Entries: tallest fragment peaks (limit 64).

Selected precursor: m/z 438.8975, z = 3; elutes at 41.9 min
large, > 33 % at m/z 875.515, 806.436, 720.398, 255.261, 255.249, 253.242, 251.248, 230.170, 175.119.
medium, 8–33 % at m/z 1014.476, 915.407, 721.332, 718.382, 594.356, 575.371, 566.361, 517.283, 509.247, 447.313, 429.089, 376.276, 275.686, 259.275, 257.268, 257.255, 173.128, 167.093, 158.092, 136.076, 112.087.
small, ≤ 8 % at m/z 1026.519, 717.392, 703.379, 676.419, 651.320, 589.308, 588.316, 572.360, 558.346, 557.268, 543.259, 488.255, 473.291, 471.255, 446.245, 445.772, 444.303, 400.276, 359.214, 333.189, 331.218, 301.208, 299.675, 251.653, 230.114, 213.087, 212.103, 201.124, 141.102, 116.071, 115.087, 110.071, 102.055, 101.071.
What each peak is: 110.071 is imm. H, 112.087 is imm. R-NH3, 136.076 is imm. Y, 158.092 is y1-NH3, 175.119 is y1, 230.170 is whole tag, 301.208 is b1, 400.276 is b2, 509.247 is y4, 566.361 is a3, 594.356 is b3, 721.332 is y6, 806.436 is b5, 915.407 is y7, 1014.476 is y8, 1026.519 is b7
Suggested sequence: (tmt)-AVH(cam)PDYGNR [high]
Formula: C54[13C]4H88N17[15N]O17
Precursor mass error: +2.1 ppm
Intensity explained: 27%
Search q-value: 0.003
Taxon: Cyprinodon variegatus
Residues the ladder does not order: P4-D5, Y6-G7

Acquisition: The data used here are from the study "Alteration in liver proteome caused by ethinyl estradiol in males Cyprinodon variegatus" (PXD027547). Taxon: Cyprinodon variegatus. Conditions of this sample: run type: fraction series; material: liver; sex: male; TMT mix: 5 ethinyl estradiol 100 ng/L pools and 5 solvent control (DMSO) pools; time: 7 days exposure. Protease for the digest: trypsin. Mass spectrometer used: LTQ Orbitrap Elite.